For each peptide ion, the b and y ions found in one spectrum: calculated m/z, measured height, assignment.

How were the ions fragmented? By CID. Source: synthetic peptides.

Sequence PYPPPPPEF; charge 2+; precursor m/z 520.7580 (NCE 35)
peak 166.086 I=5113 (y1)
peak 261.123 I=2841 (b2)
peak 295.129 I=1250 (y2)
peak 358.176 I=1819 (b3)
peak 392.182 I=3979 (y3)
peak 455.229 I=4658 (b4)
peak 489.234 I=9999 (y4)
peak 552.282 I=7158 (b5)
peak 586.287 I=3637 (y5)
peak 649.334 I=4544 (b6)
peak 683.340 I=2500 (y6)
peak 746.387 I=1023 (b7)
peak 780.393 I=2841 (y7)
peak 875.430 I=9316 (b8)

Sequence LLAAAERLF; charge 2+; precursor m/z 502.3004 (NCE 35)
peak 166.086 I=800 (y1)
peak 227.175 I=3501 (b2)
peak 279.170 I=400 (y2)
peak 298.213 I=1500 (b3)
peak 318.179 I=200 (y5 2+)
peak 363.219 I=700 (b7 2+)
peak 369.250 I=1400 (b4)
peak 389.216 I=1899 (y7 2+)
peak 419.761 I=1500 (b8 2+)
peak 435.271 I=900 (y3)
peak 440.287 I=1600 (b5)
peak 445.758 I=2400 (y8 2+)
peak 564.314 I=2400 (y4)
peak 569.329 I=600 (b6)
peak 635.351 I=3798 (y5)
peak 706.388 I=3100 (y6)
peak 725.430 I=1300 (b7)
peak 777.425 I=9999 (y7)
peak 838.515 I=2900 (b8)
peak 890.509 I=300 (y8)

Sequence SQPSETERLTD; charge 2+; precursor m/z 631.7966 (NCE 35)
peak 216.098 I=1200 (b2)
peak 235.092 I=300 (y2)
peak 504.278 I=200 (y4)
peak 514.754 I=900 (b9 2+)
peak 524.251 I=9999 (y9 2+)
peak 529.225 I=100 (b5)
peak 565.278 I=2700 (b10 2+)
peak 588.281 I=100 (y10 2+)
peak 734.368 I=300 (y6)
peak 759.316 I=200 (b7)
peak 863.411 I=200 (y7)
peak 915.417 I=200 (b8)
peak 950.443 I=100 (y8)
peak 1028.501 I=900 (b9)
peak 1047.495 I=6601 (y9)